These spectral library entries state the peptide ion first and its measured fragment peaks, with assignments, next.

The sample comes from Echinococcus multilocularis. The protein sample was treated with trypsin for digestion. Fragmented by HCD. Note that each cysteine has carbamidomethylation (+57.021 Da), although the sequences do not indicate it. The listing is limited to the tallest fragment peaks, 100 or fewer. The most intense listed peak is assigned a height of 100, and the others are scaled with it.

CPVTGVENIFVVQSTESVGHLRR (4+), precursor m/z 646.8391
(183.113 m/z, 4) <internal VT-H2O>
(183.149 m/z, 7)
(186.087 m/z, 4)
(186.123 m/z, 13)
(187.145 m/z, 6)
(189.086 m/z, 5) <internal ST>
(199.180 m/z, 5)
(200.102 m/z, 4)
(200.139 m/z, 6) <internal NI-CO>
(201.124 m/z, 6) <internal VT>
(207.112 m/z, 4)
(214.119 m/z, 6)
(215.139 m/z, 6)
(216.098 m/z, 6) <internal QS>
(217.081 m/z, 5) <internal ES>
(217.136 m/z, 5)
(219.149 m/z, 15) <internal FV-CO>
(226.082 m/z, 9) <internal EN-H2O>
(228.135 m/z, 9) <internal NI>
(230.077 m/z, 8)
(233.165 m/z, 6) <internal IF-CO>
(235.107 m/z, 4)
(237.134 m/z, 5)
(244.094 m/z, 11) <internal EN>
(244.166 m/z, 4)
(247.143 m/z, 10) <internal FV>
(260.198 m/z, 4)
(261.160 m/z, 4) <internal IF>
(294.145 m/z, 4)
(299.099 m/z, 8)
(302.632 m/z, 15)
(302.675 m/z, 8)
(311.172 m/z, 5)
(312.155 m/z, 6)
(357.160 m/z, 13) <b3>
(369.230 m/z, 4) <y6^2>
(372.176 m/z, 4)
(412.747 m/z, 11) <y7^2>
(419.153 m/z, 4)
(429.194 m/z, 5)
(458.211 m/z, 7) <b4>
(463.227 m/z, 5)
(470.246 m/z, 7)
(499.301 m/z, 12)
(515.229 m/z, 10) <b5>
(527.789 m/z, 9) <y9^2>
(541.370 m/z, 6)
(571.307 m/z, 34) <y10^2>
(585.282 m/z, 4)
(586.297 m/z, 9)
(597.273 m/z, 4)
(601.339 m/z, 4)
(612.412 m/z, 4)
(614.298 m/z, 25) <b6>
(616.388 m/z, 4)
(617.817 m/z, 6)
(618.374 m/z, 90)
(621.356 m/z, 5) <y5-NH3>
(626.326 m/z, 13) <y11-H2O^2>
(626.826 m/z, 22) <y11-NH3^2>
(635.337 m/z, 38) <y11^2>
(667.350 m/z, 4)
(675.859 m/z, 8) <y12-H2O^2>
(684.870 m/z, 96) <y12^2>
(698.357 m/z, 4)
(705.387 m/z, 4)
(717.420 m/z, 16)
(718.413 m/z, 4)
(725.491 m/z, 10)
(725.891 m/z, 10) <y13-NH3^2>
(727.365 m/z, 6)
(734.405 m/z, 82) <y13^2>
(742.295 m/z, 6)
(743.338 m/z, 20) <b7>
(760.376 m/z, 6)
(799.425 m/z, 8) <y14-NH3^2>
(807.463 m/z, 5) <y7-NH3>
(807.939 m/z, 100) <y14^2>
(817.393 m/z, 18)
(829.387 m/z, 4) <a8>
(830.500 m/z, 12)
(836.411 m/z, 5)
(838.577 m/z, 5)
(839.367 m/z, 5) <b8-H2O>
(840.355 m/z, 5) <b8-NH3>
(857.383 m/z, 45) <b8>
(864.474 m/z, 8) <y15^2>
(874.449 m/z, 11)
(906.456 m/z, 6)
(925.447 m/z, 4)
(952.452 m/z, 4) <b9-H2O>
(953.440 m/z, 7) <b9-NH3>
(964.465 m/z, 20)
(970.466 m/z, 21) <b9>
(977.568 m/z, 5)
(1064.594 m/z, 5)
(1077.522 m/z, 4)
(1081.646 m/z, 8)
(1117.532 m/z, 4) <b10>
(1124.579 m/z, 7) <y10-NH3>
P(correct): 95%

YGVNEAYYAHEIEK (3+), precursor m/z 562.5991
(116.071 m/z, 16)
(119.049 m/z, 5)
(120.081 m/z, 48)
(129.102 m/z, 55) <y1-H2O>
(130.050 m/z, 4)
(130.087 m/z, 28) <y1-NH3>
(136.064 m/z, 3)
(136.076 m/z, 57) <imm Y>
(143.081 m/z, 10)
(143.118 m/z, 6)
(147.113 m/z, 31) <y1>
(155.081 m/z, 6)
(157.097 m/z, 5)
(161.092 m/z, 18)
(171.076 m/z, 18)
(171.113 m/z, 9)
(173.128 m/z, 8)
(175.119 m/z, 13)
(181.097 m/z, 4)
(183.112 m/z, 6)
(185.165 m/z, 4)
(189.087 m/z, 18)
(201.124 m/z, 24)
(204.135 m/z, 7)
(215.138 m/z, 3)
(216.098 m/z, 4)
(219.112 m/z, 3)
(219.149 m/z, 35)
(221.092 m/z, 7) <b2>
(225.123 m/z, 15)
(226.122 m/z, 9)
(229.118 m/z, 17)
(240.134 m/z, 4)
(242.150 m/z, 5)
(243.133 m/z, 4)
(244.092 m/z, 6)
(244.130 m/z, 8)
(247.144 m/z, 30)
(258.145 m/z, 9) <y2-H2O>
(259.145 m/z, 4)
(261.089 m/z, 5)
(270.145 m/z, 38)
(273.160 m/z, 4)
(276.157 m/z, 5) <y2>
(286.121 m/z, 4)
(288.156 m/z, 16)
(302.649 m/z, 28)
(309.650 m/z, 5)
(315.165 m/z, 9)
(315.687 m/z, 7)
(333.177 m/z, 7)
(341.181 m/z, 4)
(346.213 m/z, 5)
(347.206 m/z, 3)
(359.191 m/z, 8)
(383.188 m/z, 3)
(407.197 m/z, 6)
(409.196 m/z, 4)
(415.163 m/z, 17)
(464.219 m/z, 6)
(490.195 m/z, 10)
(490.280 m/z, 8)
(497.260 m/z, 7)
(521.239 m/z, 10)
(522.228 m/z, 6)
(524.221 m/z, 6)
(531.325 m/z, 4)
(549.313 m/z, 4)
(552.775 m/z, 6)
(577.292 m/z, 4)
(600.280 m/z, 9)
(605.304 m/z, 11)
(618.292 m/z, 100) <y10-NH3^2>
(635.307 m/z, 5)
(636.304 m/z, 5)
(637.305 m/z, 10)
(655.339 m/z, 4) <y5>
(664.329 m/z, 18)
(715.362 m/z, 10)
(716.353 m/z, 10)
(718.369 m/z, 4)
(726.373 m/z, 5) <y6>
(733.359 m/z, 10) <y12^2>
(734.335 m/z, 4)
(740.593 m/z, 5)
(747.362 m/z, 5)
(764.400 m/z, 5)
(765.363 m/z, 35)
(777.409 m/z, 19)
(836.395 m/z, 23)
(876.481 m/z, 24)
(879.426 m/z, 5)
(880.423 m/z, 17)
(889.439 m/z, 7) <y7>
(896.429 m/z, 18)
(935.455 m/z, 11)
(936.471 m/z, 7)
(1052.486 m/z, 5) <y8>
(1055.529 m/z, 4)
(1123.528 m/z, 3) <y9>
P(correct): 99%

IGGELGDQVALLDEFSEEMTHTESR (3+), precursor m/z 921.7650
(197.128 m/z, 11)
(199.181 m/z, 35) <internal LL-CO>
(200.140 m/z, 12) <a3>
(201.087 m/z, 10)
(201.122 m/z, 13) <internal LD-CO>
(211.144 m/z, 9)
(212.103 m/z, 9)
(215.139 m/z, 11) <internal EL-CO>
(216.098 m/z, 12) <internal DQ-CO>
(217.081 m/z, 10) <internal SE>
(223.155 m/z, 15)
(227.175 m/z, 38) <internal LL>
(228.135 m/z, 60) <b3>
(229.118 m/z, 14) <internal LD>
(240.098 m/z, 18)
(243.134 m/z, 26) <internal EL>
(244.093 m/z, 99) <internal DQ>
(245.077 m/z, 12) <internal DE>
(251.150 m/z, 33)
(258.108 m/z, 18)
(262.152 m/z, 52) <y2>
(272.175 m/z, 16)
(284.197 m/z, 10) <internal VAL>
(286.140 m/z, 20) <internal LGD>
(294.144 m/z, 14)
(300.155 m/z, 19) <internal GEL>
(301.114 m/z, 37) <internal GDQ>
(302.666 m/z, 16)
(311.171 m/z, 26)
(312.155 m/z, 24)
(329.182 m/z, 45) <a4>
(339.165 m/z, 23) <b4-H2O>
(343.163 m/z, 13) <internal DQV>
(346.224 m/z, 30)
(357.177 m/z, 100) <b4>
(358.168 m/z, 17)
(364.235 m/z, 13)
(365.220 m/z, 10)
(367.233 m/z, 10)
(386.201 m/z, 9)
(391.195 m/z, 18) <y3>
(395.232 m/z, 13)
(397.172 m/z, 12)
(400.184 m/z, 12) <internal GDQV>
(414.197 m/z, 32) <internal LGDQ>
(415.193 m/z, 10)
(425.242 m/z, 15)
(442.265 m/z, 18) <a5>
(468.242 m/z, 9)
(470.261 m/z, 11) <b5>
(471.216 m/z, 18)
(492.241 m/z, 47) <y4>
(527.278 m/z, 12) <b6>
(529.224 m/z, 9)
(539.275 m/z, 10)
(584.307 m/z, 19)
(629.299 m/z, 54) <y5>
(642.306 m/z, 10) <b7>
(677.292 m/z, 11) <y11^2>
(697.381 m/z, 11)
(730.347 m/z, 53) <y6>
(738.344 m/z, 9)
(752.360 m/z, 10) <b8-H2O>
(770.370 m/z, 12) <b8>
(799.323 m/z, 9) <y13^2>
(827.387 m/z, 10)
(855.862 m/z, 15) <y14^2>
(861.386 m/z, 45) <y7>
(869.438 m/z, 12) <b9>
(879.451 m/z, 9)
(912.413 m/z, 13) <y15^2>
(940.473 m/z, 20) <b10>
(941.463 m/z, 9)
(947.927 m/z, 20) <y16^2>
(949.491 m/z, 15)
(987.536 m/z, 23)
(988.038 m/z, 34)
(989.029 m/z, 11)
(990.432 m/z, 43) <y8>
(991.422 m/z, 16)
(997.461 m/z, 9) <y17^2>
(1053.533 m/z, 12)
(1054.523 m/z, 9)
(1055.561 m/z, 12)
(1119.476 m/z, 36) <y9>
(1147.516 m/z, 13) <y20^2>
(1160.608 m/z, 13)
(1162.581 m/z, 9)
(1163.583 m/z, 13)
(1165.582 m/z, 12)
(1188.496 m/z, 9) <y10-H2O>
(1202.643 m/z, 15)
(1206.504 m/z, 72) <y10>
(1277.659 m/z, 11)
(1353.574 m/z, 37) <y11>
(1482.618 m/z, 19) <y12>
(1597.646 m/z, 48) <y13>
(1710.731 m/z, 27) <y14>
(1823.789 m/z, 12)
(1894.833 m/z, 10) <y16>
P(correct): 99%

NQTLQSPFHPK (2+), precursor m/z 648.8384
(101.072 m/z, 12) <imm Q>
(102.055 m/z, 9)
(104.053 m/z, 6)
(110.072 m/z, 27) <imm H>
(115.051 m/z, 6)
(120.081 m/z, 23) <imm F>
(129.102 m/z, 26) <y1-H2O>
(130.050 m/z, 5)
(130.086 m/z, 9) <y1-NH3>
(132.077 m/z, 27)
(136.076 m/z, 15)
(147.113 m/z, 19) <y1>
(158.092 m/z, 10)
(159.093 m/z, 4)
(159.112 m/z, 4)
(167.082 m/z, 9)
(173.128 m/z, 5)
(175.119 m/z, 27)
(182.128 m/z, 4)
(183.112 m/z, 5)
(184.072 m/z, 4)
(185.092 m/z, 13)
(185.164 m/z, 5)
(186.087 m/z, 4)
(187.144 m/z, 5)
(197.128 m/z, 5)
(199.071 m/z, 7)
(200.139 m/z, 8)
(207.112 m/z, 5)
(209.055 m/z, 7)
(210.122 m/z, 3)
(216.005 m/z, 15)
(216.032 m/z, 14)
(218.150 m/z, 3)
(226.082 m/z, 21) <b2-NH3>
(226.156 m/z, 16) <y2-H2O>
(228.134 m/z, 6)
(233.095 m/z, 22)
(234.124 m/z, 5)
(241.082 m/z, 21)
(242.149 m/z, 5)
(243.082 m/z, 4)
(243.108 m/z, 31) <b2>
(244.166 m/z, 100) <y2>
(258.144 m/z, 6)
(259.092 m/z, 8)
(261.091 m/z, 13)
(262.120 m/z, 5)
(262.153 m/z, 4)
(276.161 m/z, 6)
(282.120 m/z, 4)
(288.202 m/z, 4)
(302.627 m/z, 7)
(302.670 m/z, 8)
(305.159 m/z, 3)
(309.117 m/z, 8)
(310.105 m/z, 3)
(314.148 m/z, 5)
(318.126 m/z, 6)
(326.145 m/z, 15) <b3-H2O>
(327.131 m/z, 5) <b3-NH3>
(327.203 m/z, 5)
(342.146 m/z, 4)
(344.154 m/z, 6) <b3>
(345.164 m/z, 3)
(374.241 m/z, 4)
(381.222 m/z, 6) <y3>
(382.183 m/z, 7) <internal PFH>
(391.235 m/z, 10)
(402.177 m/z, 4)
(406.159 m/z, 7)
(419.203 m/z, 9)
(441.228 m/z, 4)
(469.218 m/z, 9) <internal SPFH>
(485.264 m/z, 3)
(552.262 m/z, 5)
(563.210 m/z, 4)
(580.250 m/z, 5)
(597.285 m/z, 3)
(625.348 m/z, 13) <y5>
(631.319 m/z, 8)
(712.369 m/z, 16) <y6>
(720.366 m/z, 8)
(741.375 m/z, 7)
(752.402 m/z, 4)
(754.409 m/z, 4)
(811.401 m/z, 5)
(822.427 m/z, 4) <y7-H2O>
(823.408 m/z, 12) <y7-NH3>
(840.432 m/z, 8) <y7>
(849.414 m/z, 4)
(856.394 m/z, 3)
(936.440 m/z, 17)
(937.459 m/z, 7)
(953.518 m/z, 10) <y8>
(954.499 m/z, 4)
(957.460 m/z, 5)
(982.490 m/z, 6)
(1054.563 m/z, 17) <y9>
(1055.582 m/z, 5)
P(correct): 99%

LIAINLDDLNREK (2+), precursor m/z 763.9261
(110.072 m/z, 12)
(111.169 m/z, 4)
(112.076 m/z, 7)
(120.081 m/z, 21)
(129.102 m/z, 11) <y1-H2O>
(130.087 m/z, 9) <y1-NH3>
(136.076 m/z, 4)
(143.081 m/z, 5)
(147.113 m/z, 9) <y1>
(157.134 m/z, 18)
(159.077 m/z, 3)
(159.092 m/z, 4)
(160.079 m/z, 24)
(171.077 m/z, 3)
(173.129 m/z, 3)
(175.119 m/z, 10)
(185.128 m/z, 13)
(185.165 m/z, 64)
(185.182 m/z, 5)
(195.077 m/z, 3)
(199.181 m/z, 70) <a2>
(200.140 m/z, 5)
(201.124 m/z, 10)
(205.101 m/z, 10)
(213.088 m/z, 6)
(213.160 m/z, 100)
(219.149 m/z, 3)
(227.103 m/z, 9)
(227.175 m/z, 71) <b2>
(228.135 m/z, 11)
(233.096 m/z, 4)
(254.150 m/z, 3)
(281.223 m/z, 5)
(286.975 m/z, 3)
(296.197 m/z, 7)
(298.213 m/z, 50) <b3>
(299.172 m/z, 11) <internal AIN>
(302.626 m/z, 6)
(302.668 m/z, 9)
(312.226 m/z, 3)
(314.207 m/z, 8)
(317.219 m/z, 6)
(326.244 m/z, 49)
(341.218 m/z, 3) <internal INL>
(345.221 m/z, 6)
(355.200 m/z, 3)
(368.160 m/z, 3)
(374.169 m/z, 7)
(376.183 m/z, 3)
(397.318 m/z, 5)
(412.256 m/z, 9) <internal IAIN>
(418.266 m/z, 8)
(425.310 m/z, 3)
(432.257 m/z, 4) <y3>
(529.292 m/z, 5)
(530.301 m/z, 18)
(546.296 m/z, 4) <y4>
(547.313 m/z, 7)
(550.261 m/z, 3)
(558.786 m/z, 12) <y9^2>
(615.330 m/z, 8) <y10^2>
(629.378 m/z, 10)
(631.353 m/z, 5)
(635.834 m/z, 3)
(642.343 m/z, 4)
(646.315 m/z, 5)
(650.846 m/z, 17) <y11^2>
(659.384 m/z, 20) <y5>
(707.392 m/z, 3) <y12^2>
(723.331 m/z, 4)
(742.454 m/z, 5)
(761.344 m/z, 3)
(773.482 m/z, 5)
(774.403 m/z, 23) <y6>
(799.487 m/z, 14)
(824.385 m/z, 3)
(871.414 m/z, 6)
(886.518 m/z, 9)
(889.434 m/z, 29) <y7>
(943.534 m/z, 17)
(988.463 m/z, 5)
(1000.552 m/z, 50)
(1002.531 m/z, 23)
(1030.589 m/z, 4)
(1057.566 m/z, 4)
(1083.587 m/z, 5)
(1098.552 m/z, 4) <y9-H2O>
(1099.539 m/z, 12) <y9-NH3>
(1101.600 m/z, 78)
(1116.563 m/z, 42) <y9>
(1154.525 m/z, 4)
(1200.671 m/z, 27)
(1201.660 m/z, 10)
(1229.648 m/z, 13) <y10>
(1230.631 m/z, 5)
(1283.655 m/z, 5) <y11-NH3>
(1300.683 m/z, 26) <y11>
(1313.749 m/z, 16)
P(correct): 90%

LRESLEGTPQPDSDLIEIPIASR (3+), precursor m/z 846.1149
(175.119 m/z, 18) <y1>
(185.092 m/z, 7)
(196.145 m/z, 7)
(197.128 m/z, 13)
(198.124 m/z, 11)
(199.180 m/z, 6)
(200.140 m/z, 7)
(201.123 m/z, 9)
(207.113 m/z, 25)
(211.143 m/z, 6)
(213.087 m/z, 12)
(214.155 m/z, 14)
(217.081 m/z, 10)
(224.140 m/z, 9)
(225.123 m/z, 6)
(226.118 m/z, 51)
(227.176 m/z, 5)
(228.133 m/z, 5)
(229.119 m/z, 7)
(234.146 m/z, 6)
(235.108 m/z, 5)
(242.150 m/z, 13)
(243.134 m/z, 10)
(272.166 m/z, 7) <y5^2>
(300.120 m/z, 8) <internal PDS>
(302.624 m/z, 11)
(302.668 m/z, 21)
(304.161 m/z, 10)
(325.150 m/z, 5)
(333.186 m/z, 8) <y3>
(353.181 m/z, 8)
(354.167 m/z, 11)
(371.190 m/z, 13)
(373.189 m/z, 5)
(397.134 m/z, 10)
(415.146 m/z, 45) <internal PDSD>
(446.269 m/z, 8) <y4>
(450.222 m/z, 11)
(453.232 m/z, 6)
(469.257 m/z, 5)
(497.217 m/z, 8)
(500.235 m/z, 10)
(506.223 m/z, 10)
(526.302 m/z, 7) <y5-NH3>
(528.228 m/z, 14) <internal PDSDL>
(530.260 m/z, 7)
(543.236 m/z, 7)
(543.326 m/z, 100) <y5>
(565.244 m/z, 16)
(567.283 m/z, 8)
(568.264 m/z, 10)
(587.275 m/z, 16)
(599.351 m/z, 10) <b5>
(640.263 m/z, 11)
(656.410 m/z, 37) <y6>
(678.331 m/z, 6)
(680.363 m/z, 9)
(681.352 m/z, 6)
(713.888 m/z, 5)
(728.389 m/z, 21) <b6>
(741.992 m/z, 7)
(749.371 m/z, 11)
(750.350 m/z, 19)
(752.337 m/z, 6)
(754.351 m/z, 6) <b14-H2O^2>
(770.355 m/z, 5)
(785.449 m/z, 92) <y7>
(820.402 m/z, 8)
(836.421 m/z, 15)
(842.441 m/z, 15)
(858.473 m/z, 21) <a8>
(862.398 m/z, 8)
(868.448 m/z, 25) <b8-H2O>
(879.380 m/z, 13)
(880.386 m/z, 18)
(886.464 m/z, 58) <b8>
(888.480 m/z, 6)
(898.535 m/z, 51) <y8>
(921.453 m/z, 12)
(937.436 m/z, 6)
(992.470 m/z, 21)
(993.472 m/z, 36)
(1000.529 m/z, 6)
(1011.646 m/z, 16)
(1012.631 m/z, 8)
(1079.518 m/z, 13)
(1083.576 m/z, 24) <a10>
(1106.539 m/z, 10)
(1111.574 m/z, 61) <b10>
(1126.626 m/z, 6) <y10>
(1213.686 m/z, 17) <y11>
(1214.657 m/z, 8)
(1219.579 m/z, 10)
(1220.587 m/z, 23)
(1319.651 m/z, 14)
(1328.694 m/z, 6) <y12>
(1425.750 m/z, 42) <y13>
(1448.706 m/z, 13)
(1525.680 m/z, 7)
(1526.737 m/z, 5)
P(correct): 99%